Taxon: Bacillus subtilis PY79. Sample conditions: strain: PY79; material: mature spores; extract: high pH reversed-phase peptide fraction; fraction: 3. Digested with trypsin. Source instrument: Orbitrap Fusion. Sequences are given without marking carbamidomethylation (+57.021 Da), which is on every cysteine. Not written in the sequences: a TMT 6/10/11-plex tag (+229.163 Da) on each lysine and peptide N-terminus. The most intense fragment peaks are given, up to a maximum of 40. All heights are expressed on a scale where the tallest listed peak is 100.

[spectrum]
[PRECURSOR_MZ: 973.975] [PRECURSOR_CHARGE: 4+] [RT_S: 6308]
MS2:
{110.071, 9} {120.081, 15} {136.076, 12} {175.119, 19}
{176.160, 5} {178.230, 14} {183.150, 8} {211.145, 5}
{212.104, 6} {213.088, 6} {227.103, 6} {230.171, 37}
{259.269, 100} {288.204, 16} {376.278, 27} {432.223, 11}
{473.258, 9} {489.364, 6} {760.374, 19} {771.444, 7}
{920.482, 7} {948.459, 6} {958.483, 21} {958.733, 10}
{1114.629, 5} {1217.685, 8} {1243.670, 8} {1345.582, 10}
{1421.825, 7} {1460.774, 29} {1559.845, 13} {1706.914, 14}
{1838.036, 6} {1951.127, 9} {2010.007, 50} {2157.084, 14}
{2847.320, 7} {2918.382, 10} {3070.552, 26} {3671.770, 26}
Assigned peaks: 175.12 y(1)+, 432.22 y(4)+, 920.48 y(8)+, 1217.69 b(7)+, 1460.77 b(9)+, 1559.85 b(10)+, 1706.91 b(11)+, 2010.01 b(14)+, 2157.08 b(15)+, 120.08 F immonium, 230.17 whole tag
Ranking:
1) ETGEVKDQDVFMGDFPIMTDTGTFIIN(deam)GAER - fairly confident
Modifications: deamidation on N27
Chemical formula: C165[13C]8H268N38[15N]2O57S2
Theoretical neutral mass: 3891.8953 Da
Intensity explained: 35%
Bonds covered: 9 of 30
Protein's organism: Bacillus subtilis
Precursor neutral mass: 3891.871 Da
Residues the ladder does not order: E1-D7, Q8-D9, M12-D14, P16-T23, F24-N27, G28-E30